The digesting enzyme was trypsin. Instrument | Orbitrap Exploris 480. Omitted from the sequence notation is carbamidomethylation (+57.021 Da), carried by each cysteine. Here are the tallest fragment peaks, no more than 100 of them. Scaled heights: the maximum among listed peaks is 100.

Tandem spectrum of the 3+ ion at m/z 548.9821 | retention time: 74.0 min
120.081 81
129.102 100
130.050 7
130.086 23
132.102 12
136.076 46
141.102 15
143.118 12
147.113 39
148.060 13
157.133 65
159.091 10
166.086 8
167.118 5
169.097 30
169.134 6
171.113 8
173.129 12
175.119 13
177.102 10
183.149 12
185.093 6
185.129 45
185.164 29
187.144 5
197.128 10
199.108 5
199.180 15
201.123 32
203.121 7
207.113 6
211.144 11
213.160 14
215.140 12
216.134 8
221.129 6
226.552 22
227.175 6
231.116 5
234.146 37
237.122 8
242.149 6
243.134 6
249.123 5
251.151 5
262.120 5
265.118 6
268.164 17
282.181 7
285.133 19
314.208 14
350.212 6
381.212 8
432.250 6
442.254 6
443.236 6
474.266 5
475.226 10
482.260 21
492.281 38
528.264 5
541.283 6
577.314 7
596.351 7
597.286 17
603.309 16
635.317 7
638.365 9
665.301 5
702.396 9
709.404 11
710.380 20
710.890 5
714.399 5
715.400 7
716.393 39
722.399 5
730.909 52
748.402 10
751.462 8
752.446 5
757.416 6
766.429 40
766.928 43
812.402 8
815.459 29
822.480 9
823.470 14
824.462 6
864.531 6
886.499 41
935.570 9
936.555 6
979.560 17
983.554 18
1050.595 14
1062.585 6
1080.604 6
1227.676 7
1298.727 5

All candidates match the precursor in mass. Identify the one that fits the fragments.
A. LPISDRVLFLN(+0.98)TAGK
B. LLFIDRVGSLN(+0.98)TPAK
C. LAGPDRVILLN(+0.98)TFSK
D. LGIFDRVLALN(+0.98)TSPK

Answer: C
Counting the matched b and y ions gives 3 for A, 4 for B, 17 for C and 5 for D.

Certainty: firm, 99%
Fragment annotation:
* 120.08 = F immonium
* 129.10 = y1-H2O+
* 130.09 = y1-NH3+
* 147.11 = y1+
* 157.13 = a2+
* 167.12 = b2-H2O+
* 185.13 = b2+
* 216.13 = y2-H2O+
* 234.15 = y2+
* 242.15 = b3+
* 381.21 = y3+
* 482.26 = y4+
* 596.35 = y10++
* 597.29 = y5+
* 702.40 = y12++
* 709.40 = b7+
* 710.38 = y6+
* 722.40 = y13-NH3++
* 730.91 = y13++
* 757.42 = y14-H2O++
* 766.43 = y14++
* 766.93 = y14++ isotope
* 822.48 = b8+
* 823.47 = y7+
* 935.57 = b9+
* 936.56 = y8+